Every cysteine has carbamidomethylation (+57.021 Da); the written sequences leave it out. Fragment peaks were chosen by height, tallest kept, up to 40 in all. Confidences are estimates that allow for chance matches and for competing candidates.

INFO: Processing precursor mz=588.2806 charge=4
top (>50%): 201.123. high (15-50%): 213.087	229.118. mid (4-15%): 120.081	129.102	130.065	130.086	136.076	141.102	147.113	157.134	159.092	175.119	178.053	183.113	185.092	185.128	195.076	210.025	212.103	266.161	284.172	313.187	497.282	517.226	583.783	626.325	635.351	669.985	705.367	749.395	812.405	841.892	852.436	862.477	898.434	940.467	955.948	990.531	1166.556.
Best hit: DLNPDIGTDKDPEQWENVHK
Confidence: high, 99%
Chemical formula: C101H152N28O37
Monoisotopic mass: 2349.0873 Da
Error: +2.5 ppm
Matched intensity: 70%
Cleavages seen: 12 of 19
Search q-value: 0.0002
Source protein: L-lactate dehydrogenase A-like 6A (LDHAL6A, Q6ZMR3)
Location: 213-232
Species: Homo sapiens
Measured neutral mass: 2349.093 Da
Peak annotations:
y1-H2O	129.102
y1-NH3	130.086
y1	147.113
Imm-W	159.092
int PD-CO	185.092
a2	201.123
int NP	212.103
int PD	213.087
b2	229.118
y2-H2O	266.161
y2	284.172
y4	497.282
y9^2	583.783
y5	626.325
y17^3	669.985
y6	812.405
y14^2	841.892
y15^2	898.434
y7	940.467
y16^2	955.948
y9	1166.556

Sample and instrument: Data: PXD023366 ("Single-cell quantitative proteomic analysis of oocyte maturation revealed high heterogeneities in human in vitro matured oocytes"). The sample comes from Homo sapiens. Sample conditions: material: oocyte (single cell); time: metaphase II; treatment: in vitro maturation. Enzyme used for proteolysis: trypsin. Note that the data were acquired on Q Exactive HF with HCD fragmentation.